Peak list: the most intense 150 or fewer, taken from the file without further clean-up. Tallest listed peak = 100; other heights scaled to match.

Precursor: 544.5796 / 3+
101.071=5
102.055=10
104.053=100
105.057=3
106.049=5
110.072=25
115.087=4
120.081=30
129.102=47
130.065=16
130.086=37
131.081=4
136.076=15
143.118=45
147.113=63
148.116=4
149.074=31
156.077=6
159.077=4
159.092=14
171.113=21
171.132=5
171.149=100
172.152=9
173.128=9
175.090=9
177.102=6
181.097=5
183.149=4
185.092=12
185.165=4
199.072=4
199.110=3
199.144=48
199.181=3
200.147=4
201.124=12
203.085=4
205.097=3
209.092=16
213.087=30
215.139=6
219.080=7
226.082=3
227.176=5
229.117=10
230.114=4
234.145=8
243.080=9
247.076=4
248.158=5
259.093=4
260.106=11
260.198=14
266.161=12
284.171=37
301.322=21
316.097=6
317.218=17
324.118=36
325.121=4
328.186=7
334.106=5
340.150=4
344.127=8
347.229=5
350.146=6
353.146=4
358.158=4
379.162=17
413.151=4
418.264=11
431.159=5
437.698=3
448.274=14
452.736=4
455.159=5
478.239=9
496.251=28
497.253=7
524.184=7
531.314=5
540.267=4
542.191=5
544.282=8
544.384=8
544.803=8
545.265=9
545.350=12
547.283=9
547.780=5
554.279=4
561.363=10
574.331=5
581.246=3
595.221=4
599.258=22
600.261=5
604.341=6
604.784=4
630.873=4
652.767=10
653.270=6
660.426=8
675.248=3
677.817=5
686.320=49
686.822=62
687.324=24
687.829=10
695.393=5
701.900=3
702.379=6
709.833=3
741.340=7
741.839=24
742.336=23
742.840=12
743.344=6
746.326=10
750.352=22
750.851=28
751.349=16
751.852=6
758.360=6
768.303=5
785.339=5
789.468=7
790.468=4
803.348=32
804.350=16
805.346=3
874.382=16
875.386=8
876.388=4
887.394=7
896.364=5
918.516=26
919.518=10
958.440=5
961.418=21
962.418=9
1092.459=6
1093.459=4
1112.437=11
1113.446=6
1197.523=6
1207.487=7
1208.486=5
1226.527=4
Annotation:
| m/z | ion |
|---|---|
| 102.055 | imm(E) |
| 104.053 | imm(M) |
| 105.057 | imm(M) isotope |
| 110.072 | imm(H) |
| 120.081 | imm(F) |
| 129.102 | y1-H2O |
| 130.086 | y1-NH3 |
| 147.113 | y1 |
| 148.116 | y1 isotope |
| 171.149 | a2 |
| 172.152 | a2 isotope |
| 199.144 | b2 |
| 200.147 | b2 isotope |
| 266.161 | y2-H2O |
| 284.171 | y2 |
| 316.097 | int. CPD |
| 328.186 | b3 |
| 334.106 | int. DMS |
| 344.127 | int. PDM |
| 350.146 | int. PDH |
| 431.159 | int. PDMS |
| 437.698 | y8²⁺ |
| 478.239 | y4-H2O |
| 496.251 | y4 |
| 497.253 | y4 isotope |
| 540.267 | b5 |
| 581.246 | y5-H2O |
| 599.258 | y5 |
| 600.261 | y5 isotope |
| 652.767 | y12²⁺ |
| 653.270 | y12²⁺ isotope |
| 746.326 | y6 |
| 785.339 | y7-H2O |
| 803.348 | y7 |
| 804.350 | y7 isotope |
| 874.382 | y8 |
| 875.386 | y8 isotope |
| 876.388 | y8 2nd isotope |
| 961.418 | y9 |
| 962.418 | y9 isotope |
| 1092.459 | y10 |
| 1093.459 | y10 isotope |
| 1207.487 | y11 |
| 1208.486 | y11 isotope |
Likeliest peptide: VVEPDMSAGFCPDHK [99%]
Modifications: none
Formula: C70H106N18O23S2
Calculated monoisotopic mass: 1630.7120 Da
Intensity explained: 43%
From protein: Ryanodine receptor 2 (Ryr2, E9Q401)
Taxon: Mus musculus
Neutral mass: 1630.717 Da

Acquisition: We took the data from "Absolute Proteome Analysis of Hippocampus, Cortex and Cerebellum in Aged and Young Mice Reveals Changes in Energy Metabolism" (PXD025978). Taxonomy: Mus musculus. Conditions of this sample: strain: C57BL/10J; extract: SDS lysate, MED FASP LysC and trypsin digest. Protease used: trypsin. The mass spectrometer used was Q Exactive HF, with HCD as the fragmentation method.